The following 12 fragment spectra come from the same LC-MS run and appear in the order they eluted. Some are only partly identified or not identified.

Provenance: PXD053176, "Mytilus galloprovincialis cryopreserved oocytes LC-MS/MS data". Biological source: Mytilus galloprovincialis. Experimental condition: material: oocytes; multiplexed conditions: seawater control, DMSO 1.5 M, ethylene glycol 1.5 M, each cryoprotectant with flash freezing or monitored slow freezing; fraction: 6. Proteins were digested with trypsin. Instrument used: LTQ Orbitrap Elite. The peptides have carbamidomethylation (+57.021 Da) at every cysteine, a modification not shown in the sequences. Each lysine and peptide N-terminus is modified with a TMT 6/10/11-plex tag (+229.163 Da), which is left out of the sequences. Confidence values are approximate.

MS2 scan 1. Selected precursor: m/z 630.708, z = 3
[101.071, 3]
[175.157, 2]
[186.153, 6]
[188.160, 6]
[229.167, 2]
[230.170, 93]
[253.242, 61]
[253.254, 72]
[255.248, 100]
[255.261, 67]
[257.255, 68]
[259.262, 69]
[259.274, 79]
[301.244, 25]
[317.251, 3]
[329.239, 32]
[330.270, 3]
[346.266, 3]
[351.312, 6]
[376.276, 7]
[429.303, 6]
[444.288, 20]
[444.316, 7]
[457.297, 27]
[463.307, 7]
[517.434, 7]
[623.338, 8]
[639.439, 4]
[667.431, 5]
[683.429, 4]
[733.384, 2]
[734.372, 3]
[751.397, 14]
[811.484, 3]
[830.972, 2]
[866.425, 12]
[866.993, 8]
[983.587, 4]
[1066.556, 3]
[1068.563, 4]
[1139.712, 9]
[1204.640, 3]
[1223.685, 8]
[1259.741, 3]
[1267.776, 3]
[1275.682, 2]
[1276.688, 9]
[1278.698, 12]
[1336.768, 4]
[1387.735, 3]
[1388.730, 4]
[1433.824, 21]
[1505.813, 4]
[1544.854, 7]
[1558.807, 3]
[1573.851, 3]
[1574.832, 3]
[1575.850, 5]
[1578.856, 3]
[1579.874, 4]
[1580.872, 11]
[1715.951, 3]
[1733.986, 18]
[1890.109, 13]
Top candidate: VQPIKDQCSK (0.99)
Explained intensity: 31% | Organism: Mytilus galloprovincialis | Stretches of unproven order: none
Peaks accounted for:
101.071 immonium Q
230.170 tag ion
301.244 a1+
329.239 b1+
376.276 y1+
429.303 a2+
457.297 b2+
463.307 y2+
623.338 y3+
639.439 a4+
667.431 b4+
733.384 y4-H2O+
734.372 y4-NH3+
751.397 y4+
866.425 y5+
1139.712 b6+
1223.685 y6+
1267.776 b7+
1336.768 y7+
1433.824 y8+
1544.854 y9-NH3+
1890.109 precursor+

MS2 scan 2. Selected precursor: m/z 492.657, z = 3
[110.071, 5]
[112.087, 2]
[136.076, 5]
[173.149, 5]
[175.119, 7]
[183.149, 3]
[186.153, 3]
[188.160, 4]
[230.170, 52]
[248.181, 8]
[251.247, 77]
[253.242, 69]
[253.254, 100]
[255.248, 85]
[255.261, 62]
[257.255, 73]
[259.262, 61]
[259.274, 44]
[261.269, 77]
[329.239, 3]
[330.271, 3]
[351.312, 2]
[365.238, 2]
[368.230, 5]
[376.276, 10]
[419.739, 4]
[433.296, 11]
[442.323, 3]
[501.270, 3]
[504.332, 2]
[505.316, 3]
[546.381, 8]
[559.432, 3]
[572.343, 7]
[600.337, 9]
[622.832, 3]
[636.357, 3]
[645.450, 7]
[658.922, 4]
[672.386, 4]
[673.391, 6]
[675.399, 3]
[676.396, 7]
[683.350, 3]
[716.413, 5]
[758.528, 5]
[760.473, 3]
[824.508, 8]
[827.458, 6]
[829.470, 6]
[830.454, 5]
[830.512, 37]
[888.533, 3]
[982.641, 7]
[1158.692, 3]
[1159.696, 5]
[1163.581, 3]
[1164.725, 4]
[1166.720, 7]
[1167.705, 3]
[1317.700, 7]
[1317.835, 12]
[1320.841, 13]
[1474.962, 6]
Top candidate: KQDVLGK picked at isotope +1 (0.85)
Explained intensity: 14% | Organism: Mytilus galloprovincialis | Stretches of unproven order: none
Peaks accounted for:
230.170 tag ion
376.276 y1+
433.296 y2+
546.381 y3+
559.432 a1+
645.450 y4+
760.473 y5+
830.512 b3+
888.533 y6+
1474.962 precursor+

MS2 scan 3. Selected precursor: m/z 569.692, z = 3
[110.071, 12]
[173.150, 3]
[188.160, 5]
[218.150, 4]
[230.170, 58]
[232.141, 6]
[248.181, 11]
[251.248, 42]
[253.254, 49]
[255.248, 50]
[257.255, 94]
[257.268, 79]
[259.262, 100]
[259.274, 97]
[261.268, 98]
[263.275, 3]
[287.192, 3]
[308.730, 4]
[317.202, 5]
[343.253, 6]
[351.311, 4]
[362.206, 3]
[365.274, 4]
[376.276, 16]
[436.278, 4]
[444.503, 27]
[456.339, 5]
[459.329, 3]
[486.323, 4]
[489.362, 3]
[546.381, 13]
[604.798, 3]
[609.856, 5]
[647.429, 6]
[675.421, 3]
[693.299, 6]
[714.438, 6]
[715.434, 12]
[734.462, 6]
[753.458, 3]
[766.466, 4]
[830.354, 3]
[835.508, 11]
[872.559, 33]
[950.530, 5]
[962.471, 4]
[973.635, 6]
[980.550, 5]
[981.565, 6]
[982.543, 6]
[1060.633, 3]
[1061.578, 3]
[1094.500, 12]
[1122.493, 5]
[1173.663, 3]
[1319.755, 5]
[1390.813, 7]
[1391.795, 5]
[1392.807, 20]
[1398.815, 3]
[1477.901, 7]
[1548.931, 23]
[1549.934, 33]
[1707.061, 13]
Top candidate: GKIDTSTGLK (0.90)
Explained intensity: 16% | Organism: Mytilus galloprovincialis | Stretches of unproven order: K2-I3
Peaks accounted for:
230.170 tag ion
287.192 b1+
376.276 y1+
489.362 y2+
546.381 y3+
609.856 b8++
647.429 y4+
734.462 y5+
835.508 y6+
872.559 b4+
950.530 y7+
1060.633 b6+
1707.061 precursor+

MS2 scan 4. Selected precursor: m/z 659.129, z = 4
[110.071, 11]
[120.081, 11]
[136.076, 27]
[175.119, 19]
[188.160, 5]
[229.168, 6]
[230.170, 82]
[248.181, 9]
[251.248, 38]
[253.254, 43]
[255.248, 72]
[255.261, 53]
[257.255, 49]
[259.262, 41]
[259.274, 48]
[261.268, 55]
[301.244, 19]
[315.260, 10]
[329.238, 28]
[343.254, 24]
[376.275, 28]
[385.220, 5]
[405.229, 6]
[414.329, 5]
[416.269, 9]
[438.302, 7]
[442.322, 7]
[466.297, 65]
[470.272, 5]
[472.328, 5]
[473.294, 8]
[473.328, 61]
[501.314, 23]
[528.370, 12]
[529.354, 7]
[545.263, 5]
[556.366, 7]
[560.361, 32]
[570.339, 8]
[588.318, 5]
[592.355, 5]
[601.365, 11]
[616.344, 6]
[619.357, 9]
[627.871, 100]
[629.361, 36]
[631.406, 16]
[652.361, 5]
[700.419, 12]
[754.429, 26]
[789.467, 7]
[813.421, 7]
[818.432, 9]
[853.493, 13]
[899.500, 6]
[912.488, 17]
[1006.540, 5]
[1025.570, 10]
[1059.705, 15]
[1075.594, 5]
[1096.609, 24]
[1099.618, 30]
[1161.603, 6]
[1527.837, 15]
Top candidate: VHYPTIDKN[+0.9840]GFITQSPK (0.70)
Peaks accounted for:
110.071 immonium H
120.081 immonium F
136.076 immonium Y
230.170 tag ion
301.244 a1+
329.238 b1+
376.275 y1+
405.229 b5-H2O++
438.302 a2+
466.297 b2+
473.328 y2+
560.361 y3+
588.318 internal DKN[+0.9840]
601.365 a3+
629.361 b3+
789.467 y5+
899.500 internal PTIDKN[+0.9840]
1075.594 y15-H2O++

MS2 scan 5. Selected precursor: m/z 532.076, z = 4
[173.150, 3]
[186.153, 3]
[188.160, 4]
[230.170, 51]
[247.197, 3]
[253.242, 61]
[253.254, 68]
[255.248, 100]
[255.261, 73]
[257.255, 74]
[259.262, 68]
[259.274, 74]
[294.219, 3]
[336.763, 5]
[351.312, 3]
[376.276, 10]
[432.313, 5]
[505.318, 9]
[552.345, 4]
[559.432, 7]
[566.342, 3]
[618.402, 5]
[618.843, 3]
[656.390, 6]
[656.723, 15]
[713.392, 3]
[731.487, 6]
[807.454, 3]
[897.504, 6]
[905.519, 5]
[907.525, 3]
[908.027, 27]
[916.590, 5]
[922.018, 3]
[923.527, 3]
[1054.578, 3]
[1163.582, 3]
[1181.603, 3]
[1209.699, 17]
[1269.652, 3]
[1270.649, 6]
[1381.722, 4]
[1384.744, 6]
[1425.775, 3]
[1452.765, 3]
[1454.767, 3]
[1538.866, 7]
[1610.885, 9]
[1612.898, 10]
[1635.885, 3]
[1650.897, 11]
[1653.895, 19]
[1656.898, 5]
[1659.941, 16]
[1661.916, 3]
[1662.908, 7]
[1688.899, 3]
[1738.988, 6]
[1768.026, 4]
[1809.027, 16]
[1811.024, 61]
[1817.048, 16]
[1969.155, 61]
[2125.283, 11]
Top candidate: no confident match

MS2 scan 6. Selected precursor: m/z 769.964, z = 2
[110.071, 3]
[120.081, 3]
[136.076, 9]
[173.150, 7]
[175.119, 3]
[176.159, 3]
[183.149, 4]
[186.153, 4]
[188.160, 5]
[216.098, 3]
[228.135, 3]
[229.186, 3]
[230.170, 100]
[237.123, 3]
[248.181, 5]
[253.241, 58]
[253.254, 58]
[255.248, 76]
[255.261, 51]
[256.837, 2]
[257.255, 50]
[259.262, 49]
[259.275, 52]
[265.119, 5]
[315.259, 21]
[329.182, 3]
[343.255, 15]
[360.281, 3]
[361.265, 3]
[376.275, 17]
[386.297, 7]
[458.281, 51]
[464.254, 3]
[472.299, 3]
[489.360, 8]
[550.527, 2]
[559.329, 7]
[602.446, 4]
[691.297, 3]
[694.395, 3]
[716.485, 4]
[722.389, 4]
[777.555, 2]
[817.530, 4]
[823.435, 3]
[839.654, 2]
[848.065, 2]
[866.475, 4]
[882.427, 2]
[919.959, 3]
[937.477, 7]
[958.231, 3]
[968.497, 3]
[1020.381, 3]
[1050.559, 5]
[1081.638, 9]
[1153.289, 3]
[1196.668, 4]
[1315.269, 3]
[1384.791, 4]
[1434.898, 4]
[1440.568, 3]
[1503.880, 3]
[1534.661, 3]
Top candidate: IN[+0.9840]TYTNLIK (0.99)
Explained intensity: 35% | Organism: Mytilus galloprovincialis | Stretches of unproven order: none
Peaks accounted for:
136.076 immonium Y
230.170 tag ion
315.259 a1+
329.182 internal TNL
343.255 b1+
376.275 y1+
458.281 b2+
489.360 y2+
559.329 b3+
602.446 y3+
694.395 a4+
716.485 y4+
722.389 b4+
817.530 y5+
823.435 b5+
937.477 b6+
1050.559 b7+
1081.638 y7+
1196.668 y8+

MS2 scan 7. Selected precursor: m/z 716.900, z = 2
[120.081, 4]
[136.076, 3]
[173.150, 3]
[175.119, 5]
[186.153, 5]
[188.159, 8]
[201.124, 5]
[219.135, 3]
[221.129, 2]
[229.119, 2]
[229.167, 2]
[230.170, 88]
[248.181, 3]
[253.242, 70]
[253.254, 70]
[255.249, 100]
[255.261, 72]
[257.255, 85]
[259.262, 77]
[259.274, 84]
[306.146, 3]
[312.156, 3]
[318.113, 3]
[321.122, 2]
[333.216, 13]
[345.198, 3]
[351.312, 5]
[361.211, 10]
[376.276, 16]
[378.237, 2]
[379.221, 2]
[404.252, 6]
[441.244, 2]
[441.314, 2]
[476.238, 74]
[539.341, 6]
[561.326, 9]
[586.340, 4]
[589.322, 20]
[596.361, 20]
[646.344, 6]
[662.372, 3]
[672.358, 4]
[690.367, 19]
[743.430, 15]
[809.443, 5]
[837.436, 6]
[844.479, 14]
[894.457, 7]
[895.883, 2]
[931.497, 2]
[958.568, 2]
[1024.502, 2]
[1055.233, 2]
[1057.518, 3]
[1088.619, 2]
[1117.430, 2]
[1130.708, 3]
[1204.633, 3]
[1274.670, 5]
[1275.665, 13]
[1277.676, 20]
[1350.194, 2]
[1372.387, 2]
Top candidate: MDITFGYK (0.99)
Explained intensity: 33% | Organism: Mytilus galloprovincialis | Stretches of unproven order: none
Peaks accounted for:
120.081 immonium F
136.076 immonium Y
230.170 tag ion
306.146 internal TFG
333.216 a1+
361.211 b1+
376.276 y1+
476.238 b2+
539.341 y2+
561.326 a3+
589.322 b3+
596.361 y3+
662.372 a4+
672.358 b4-H2O+
690.367 b4+
743.430 y4+
809.443 a5+
837.436 b5+
844.479 y5+
894.457 b6+
1057.518 b7+

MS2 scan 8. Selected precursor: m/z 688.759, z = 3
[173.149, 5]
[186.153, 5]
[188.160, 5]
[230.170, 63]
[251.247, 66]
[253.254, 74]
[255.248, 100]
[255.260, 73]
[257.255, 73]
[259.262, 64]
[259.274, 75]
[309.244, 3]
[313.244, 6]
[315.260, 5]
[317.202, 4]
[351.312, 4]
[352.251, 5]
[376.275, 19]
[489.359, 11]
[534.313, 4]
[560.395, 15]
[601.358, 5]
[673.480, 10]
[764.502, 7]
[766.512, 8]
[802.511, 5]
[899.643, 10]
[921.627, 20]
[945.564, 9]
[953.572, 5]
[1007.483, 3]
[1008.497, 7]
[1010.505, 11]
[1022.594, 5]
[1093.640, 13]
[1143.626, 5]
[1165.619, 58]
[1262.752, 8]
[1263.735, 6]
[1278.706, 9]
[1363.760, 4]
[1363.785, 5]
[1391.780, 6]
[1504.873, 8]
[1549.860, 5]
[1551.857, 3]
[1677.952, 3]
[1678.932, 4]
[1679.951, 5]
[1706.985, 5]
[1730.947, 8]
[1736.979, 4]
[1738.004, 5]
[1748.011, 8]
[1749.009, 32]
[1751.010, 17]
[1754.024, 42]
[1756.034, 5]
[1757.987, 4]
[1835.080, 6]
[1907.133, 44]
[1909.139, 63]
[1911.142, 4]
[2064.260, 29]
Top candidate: SQKPEDLILALK and a sodium ion in place of a proton (+21.982 Da), position not fixed by the fragments (0.40)
Peaks accounted for:
230.170 tag ion
317.202 b1+
376.275 y1+
489.359 y2+
560.395 y3+
673.480 y4+
802.511 b3+
899.643 y6+
1165.619 b6+
1262.752 y9+
1278.706 b7+
1363.785 a8+
1391.780 b8+
1504.873 b9+
2064.260 precursor+

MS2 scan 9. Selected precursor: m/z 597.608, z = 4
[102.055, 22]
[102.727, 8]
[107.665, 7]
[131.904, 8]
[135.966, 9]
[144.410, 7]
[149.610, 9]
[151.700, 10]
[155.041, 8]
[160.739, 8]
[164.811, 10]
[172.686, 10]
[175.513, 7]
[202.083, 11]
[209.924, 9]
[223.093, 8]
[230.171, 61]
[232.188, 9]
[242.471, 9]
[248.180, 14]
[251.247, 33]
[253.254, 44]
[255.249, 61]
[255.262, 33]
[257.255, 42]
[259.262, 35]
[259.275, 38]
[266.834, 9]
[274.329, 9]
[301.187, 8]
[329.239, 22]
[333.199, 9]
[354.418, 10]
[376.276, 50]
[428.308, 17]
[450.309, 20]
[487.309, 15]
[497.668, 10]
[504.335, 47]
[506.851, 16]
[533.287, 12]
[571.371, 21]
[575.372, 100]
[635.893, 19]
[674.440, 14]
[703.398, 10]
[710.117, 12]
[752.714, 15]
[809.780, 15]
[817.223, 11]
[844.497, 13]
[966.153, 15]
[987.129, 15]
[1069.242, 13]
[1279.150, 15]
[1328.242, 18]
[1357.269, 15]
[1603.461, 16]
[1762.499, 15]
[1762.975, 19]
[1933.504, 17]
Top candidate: VVNKLEEISNEVAQK (0.99)
Explained intensity: 36% | Organism: Mytilus galloprovincialis | Stretches of unproven order: N3-K4, I8-E11
Peaks accounted for:
102.055 immonium E
230.171 tag ion
329.239 b1+
376.276 y1+
428.308 b2+
450.309 b4++
487.309 y2-NH3+
504.335 y2+
506.851 b5++
571.371 b6++
575.372 y3+
635.893 b7++
674.440 y4+

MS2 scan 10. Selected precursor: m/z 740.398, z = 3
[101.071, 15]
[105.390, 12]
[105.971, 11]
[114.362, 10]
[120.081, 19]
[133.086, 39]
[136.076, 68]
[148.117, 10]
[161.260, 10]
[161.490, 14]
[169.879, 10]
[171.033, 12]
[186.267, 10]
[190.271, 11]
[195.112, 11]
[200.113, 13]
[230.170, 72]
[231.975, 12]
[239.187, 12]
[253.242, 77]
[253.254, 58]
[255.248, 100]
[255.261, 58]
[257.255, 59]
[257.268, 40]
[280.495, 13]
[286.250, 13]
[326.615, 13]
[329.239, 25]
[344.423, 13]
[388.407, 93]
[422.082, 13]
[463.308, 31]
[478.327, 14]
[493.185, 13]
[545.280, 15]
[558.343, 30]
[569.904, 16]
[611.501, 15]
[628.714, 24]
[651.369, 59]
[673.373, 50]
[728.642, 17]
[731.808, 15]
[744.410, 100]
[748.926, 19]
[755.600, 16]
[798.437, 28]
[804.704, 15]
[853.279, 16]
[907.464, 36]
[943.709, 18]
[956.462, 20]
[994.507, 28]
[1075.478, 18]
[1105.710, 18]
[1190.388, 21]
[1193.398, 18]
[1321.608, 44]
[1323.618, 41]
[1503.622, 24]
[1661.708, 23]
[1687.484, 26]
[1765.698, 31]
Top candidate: VTQN[+0.9840]AYSQVVTFGMSK (0.98)
Explained intensity: 31% | Organism: Mytilus galloprovincialis | Stretches of unproven order: T2-Q3, Q8-T11, G13-M14, S15-K16
Peaks accounted for:
101.071 immonium Q
120.081 immonium F
136.076 immonium Y
230.170 tag ion
329.239 b1+
463.308 y2+
558.343 b3+
651.369 y4+
673.373 b4+
744.410 b5+
798.437 y5+
907.464 b6+
994.507 b7+

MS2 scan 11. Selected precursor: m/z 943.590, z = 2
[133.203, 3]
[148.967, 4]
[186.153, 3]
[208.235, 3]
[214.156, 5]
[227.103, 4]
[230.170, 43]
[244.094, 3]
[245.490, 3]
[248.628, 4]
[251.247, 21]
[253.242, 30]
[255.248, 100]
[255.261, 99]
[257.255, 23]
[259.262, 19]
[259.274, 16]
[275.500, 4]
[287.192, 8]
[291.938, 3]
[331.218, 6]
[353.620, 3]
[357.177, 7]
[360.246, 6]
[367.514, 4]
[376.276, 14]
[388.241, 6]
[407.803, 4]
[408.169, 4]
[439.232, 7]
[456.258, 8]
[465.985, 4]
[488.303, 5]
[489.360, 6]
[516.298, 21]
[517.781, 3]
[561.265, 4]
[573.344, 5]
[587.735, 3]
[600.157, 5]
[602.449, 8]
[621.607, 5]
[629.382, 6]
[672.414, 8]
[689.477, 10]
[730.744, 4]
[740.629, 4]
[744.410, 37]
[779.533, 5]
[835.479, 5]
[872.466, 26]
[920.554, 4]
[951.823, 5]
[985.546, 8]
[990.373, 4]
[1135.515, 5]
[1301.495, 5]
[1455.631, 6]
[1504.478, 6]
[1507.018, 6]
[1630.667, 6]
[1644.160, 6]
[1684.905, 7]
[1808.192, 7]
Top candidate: GTQLN[+0.9840]QIVISILK (0.99)
Explained intensity: 29% | Organism: Mytilus galloprovincialis | Stretches of unproven order: V8-I9
Peaks accounted for:
230.170 tag ion
287.192 b1+
357.177 internal QLN[+0.9840]
360.246 a2+
376.276 y1+
388.241 b2+
488.303 a3+
489.360 y2+
516.298 b3+
602.449 y3+
629.382 b4+
689.477 y4+
744.410 b5+
872.466 b6+
985.546 b7+

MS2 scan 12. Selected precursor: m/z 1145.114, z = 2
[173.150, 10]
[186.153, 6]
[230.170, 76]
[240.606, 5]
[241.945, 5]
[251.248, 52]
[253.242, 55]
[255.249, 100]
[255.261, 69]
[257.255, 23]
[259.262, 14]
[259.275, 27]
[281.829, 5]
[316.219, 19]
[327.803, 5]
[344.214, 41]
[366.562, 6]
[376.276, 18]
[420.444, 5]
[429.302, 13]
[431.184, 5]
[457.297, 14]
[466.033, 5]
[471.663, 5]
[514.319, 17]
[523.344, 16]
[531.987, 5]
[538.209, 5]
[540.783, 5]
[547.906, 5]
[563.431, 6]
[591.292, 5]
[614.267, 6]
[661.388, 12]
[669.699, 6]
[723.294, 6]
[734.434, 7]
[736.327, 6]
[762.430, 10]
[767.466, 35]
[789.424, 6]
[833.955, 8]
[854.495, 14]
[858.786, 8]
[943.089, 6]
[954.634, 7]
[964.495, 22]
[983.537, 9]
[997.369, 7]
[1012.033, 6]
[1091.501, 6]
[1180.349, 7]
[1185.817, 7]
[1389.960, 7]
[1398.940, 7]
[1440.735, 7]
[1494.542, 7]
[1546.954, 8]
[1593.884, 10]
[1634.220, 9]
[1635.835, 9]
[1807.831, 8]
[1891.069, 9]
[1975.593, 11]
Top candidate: NLGFTSN[+0.9840]GLTAESPFFK (0.90)
Explained intensity: 34% | Stretches of unproven order: S6-N7, G8-A11, P14-F15
Peaks accounted for:
230.170 tag ion
316.219 a1+
344.214 b1+
376.276 y1+
429.302 a2+
457.297 b2+
514.319 b3+
523.344 y2+
661.388 b4+
762.430 b5+
767.466 y4+
854.495 y5+
964.495 b7+
983.537 y6+